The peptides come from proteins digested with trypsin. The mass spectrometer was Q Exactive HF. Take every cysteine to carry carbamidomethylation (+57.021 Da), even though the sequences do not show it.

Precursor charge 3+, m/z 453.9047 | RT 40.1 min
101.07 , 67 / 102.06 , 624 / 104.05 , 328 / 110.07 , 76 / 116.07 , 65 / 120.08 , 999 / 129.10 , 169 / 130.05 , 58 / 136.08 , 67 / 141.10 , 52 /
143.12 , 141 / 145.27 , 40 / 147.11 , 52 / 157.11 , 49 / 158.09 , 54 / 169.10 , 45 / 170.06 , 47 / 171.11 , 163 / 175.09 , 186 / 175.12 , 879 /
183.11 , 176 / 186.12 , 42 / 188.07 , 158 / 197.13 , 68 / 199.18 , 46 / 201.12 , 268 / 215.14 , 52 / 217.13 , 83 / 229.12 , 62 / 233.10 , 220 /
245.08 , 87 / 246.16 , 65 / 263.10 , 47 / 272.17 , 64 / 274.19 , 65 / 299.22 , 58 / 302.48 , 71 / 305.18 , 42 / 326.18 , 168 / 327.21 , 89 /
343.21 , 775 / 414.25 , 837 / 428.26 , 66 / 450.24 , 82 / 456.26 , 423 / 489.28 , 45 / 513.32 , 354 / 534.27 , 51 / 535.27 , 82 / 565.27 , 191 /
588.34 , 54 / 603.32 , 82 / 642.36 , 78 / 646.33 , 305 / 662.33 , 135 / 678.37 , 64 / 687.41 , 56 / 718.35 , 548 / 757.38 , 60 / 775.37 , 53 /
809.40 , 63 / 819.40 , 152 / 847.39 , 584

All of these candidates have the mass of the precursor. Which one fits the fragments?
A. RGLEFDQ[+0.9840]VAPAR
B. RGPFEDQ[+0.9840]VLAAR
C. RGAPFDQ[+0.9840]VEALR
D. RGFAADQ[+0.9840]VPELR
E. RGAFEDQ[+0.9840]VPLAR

A
Matched b and y fragment ions: 12 for A, 2 for B, 1 for C, 1 for D and 2 for E.

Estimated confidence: confident, 99%
Fragment assignments:
120.08: imm(F)
175.12: y1
414.25: y4
343.21: y3
102.06: imm(E)
847.39: b7
718.35: b6
456.26: b4
513.32: y5
201.12: internal Q[+0.9840]V-CO
326.18: y3-NH3
171.11: internal GL
819.40: a7
143.12: internal GL-CO
327.21: b3
245.08: internal DQ[+0.9840]
603.32: b5
642.36: y6
428.26: a4
246.16: y2
229.12: internal Q[+0.9840]V
757.38: y7
299.22: a3
158.09: y1-NH3
141.10: internal AP-CO
157.11: y1-H2O
263.10: internal FD
169.10: internal AP